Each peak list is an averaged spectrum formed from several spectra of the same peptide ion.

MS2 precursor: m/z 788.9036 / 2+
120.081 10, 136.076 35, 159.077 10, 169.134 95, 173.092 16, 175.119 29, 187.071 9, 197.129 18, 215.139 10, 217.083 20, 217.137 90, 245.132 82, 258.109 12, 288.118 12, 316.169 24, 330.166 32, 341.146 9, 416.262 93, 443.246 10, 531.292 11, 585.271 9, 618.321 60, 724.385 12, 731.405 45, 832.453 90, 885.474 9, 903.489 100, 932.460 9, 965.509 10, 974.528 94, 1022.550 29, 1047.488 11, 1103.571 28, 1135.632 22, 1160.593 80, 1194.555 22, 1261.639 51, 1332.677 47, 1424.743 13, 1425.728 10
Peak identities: 159.077 (int TG) | 173.092 (int AT) | 175.119 (y1) | 187.071 (int GE) | 197.129 (int TI-H2O) | 215.139 (int TI) | 217.137 (a2) | 245.132 (b2) | 258.109 (int GEA) | 288.118 (int TGE) | 316.169 (b3) | 416.262 (y4) | 443.246 (y9-H2O++) | 531.292 (y5) | 585.271 (b6-H2O) | 618.321 (y6) | 731.405 (y7) | 832.453 (y8) | 885.474 (y9-H2O) | 903.489 (y9) | 974.528 (y10) | 1103.571 (y11) | 1160.593 (y12) | 1261.639 (y13) | 1332.677 (y14)
Interpretation: LMATGEAATISDGLAR (prob. 0.99)
Mods: none
Monoisotopic mass: 1575.7927 Da
Matched intensity: 75%
Residues the ladder does not order: L1-M2, G13-A15

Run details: Species of origin: Escherichia coli. The technique used to fragment the peptides was HCD.